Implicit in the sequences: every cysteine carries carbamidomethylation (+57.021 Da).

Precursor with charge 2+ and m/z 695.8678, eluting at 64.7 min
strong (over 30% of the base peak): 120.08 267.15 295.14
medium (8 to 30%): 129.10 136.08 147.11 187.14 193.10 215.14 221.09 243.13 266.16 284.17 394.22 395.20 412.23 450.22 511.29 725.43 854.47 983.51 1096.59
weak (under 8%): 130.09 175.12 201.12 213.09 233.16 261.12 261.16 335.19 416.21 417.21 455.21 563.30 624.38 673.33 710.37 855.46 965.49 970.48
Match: FFLEETLVQHK (confident)
Share of listed intensity explained: 78% | Protein match: Opioid growth factor receptor (Ogfr, Q99PG2) | Position in protein: 225-235
Explained peaks: y1 = 147.11 | y2 = 284.17 | y3 = 412.23 | y4 = 511.29 | y5 = 624.38 | y6 = 725.43 | y7 = 854.47 | y8 = 983.51 | y9 = 1096.59 | b2 = 295.14 | y1-H2O = 129.10 | y1-NH3 = 130.09 | y2-H2O = 266.16 | y3-H2O = 394.22 | y3-NH3 = 395.20 | a2 = 267.15 | int. TL-CO = 187.14 | int. TL = 215.14 | int. FL-CO = 233.16 | int. LE = 243.13 | int. FL = 261.16 | imm(F) = 120.08

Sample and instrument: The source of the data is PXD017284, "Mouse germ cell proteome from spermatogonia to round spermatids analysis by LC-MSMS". Biological source: Mus musculus. Experimental condition: material: male germ cells; fraction: fraction 3. Enzyme used for proteolysis: trypsin. Measured on Q Exactive HF (HCD).